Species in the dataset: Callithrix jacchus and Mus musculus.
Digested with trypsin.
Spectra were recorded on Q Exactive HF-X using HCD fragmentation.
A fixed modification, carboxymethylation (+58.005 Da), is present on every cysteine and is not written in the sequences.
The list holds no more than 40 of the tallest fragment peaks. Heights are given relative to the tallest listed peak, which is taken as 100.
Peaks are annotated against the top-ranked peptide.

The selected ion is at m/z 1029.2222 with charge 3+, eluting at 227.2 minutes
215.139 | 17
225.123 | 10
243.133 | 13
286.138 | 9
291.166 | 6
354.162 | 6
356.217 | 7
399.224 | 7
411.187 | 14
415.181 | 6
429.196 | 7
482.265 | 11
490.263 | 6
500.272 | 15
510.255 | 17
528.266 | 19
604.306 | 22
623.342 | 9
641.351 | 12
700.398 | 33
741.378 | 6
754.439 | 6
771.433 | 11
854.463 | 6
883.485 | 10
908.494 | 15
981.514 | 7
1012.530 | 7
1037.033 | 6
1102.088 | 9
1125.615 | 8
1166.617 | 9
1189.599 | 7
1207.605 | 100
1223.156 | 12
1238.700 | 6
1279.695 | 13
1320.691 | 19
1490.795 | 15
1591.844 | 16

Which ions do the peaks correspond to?
a2 at 215.139 | b2-H2O at 225.123 | b2 at 243.133 | int. EGV at 286.138 | y3 at 291.166 | b3-H2O at 354.162 | int. ILE at 356.217 | int. LEGV at 399.224 | b4-H2O at 411.187 | b4 at 429.196 | y5 at 490.263 | a5 at 500.272 | b5-H2O at 510.255 | b5 at 528.266 | y12^2 at 604.306 | b6-H2O at 623.342 | b6 at 641.351 | y7 at 700.398 | b7 at 754.439 | y8 at 771.433 | b8 at 883.485 | y9 at 908.494 | y19^2 at 981.514 | y20-NH3^2 at 1037.033 | y21^2 at 1102.088 | y22^2 at 1166.617 | y12-H2O at 1189.599 | y12 at 1207.605 | y23^2 at 1223.156 | y24^2 at 1279.695 | y13 at 1320.691 | y15 at 1490.795 | y16 at 1591.844

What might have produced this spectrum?
ELEGVILELQEQLTGLIPSDHAPLAQGSK [very strong, 99%]

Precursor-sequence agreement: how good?
The calculated value is m/z 1029.2187, and the resulting error is +3.4 ppm.

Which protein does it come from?
RUN domain-containing protein 3A (RUNDC3A, U3EHW5, Callithrix jacchus), residues 306 to 334.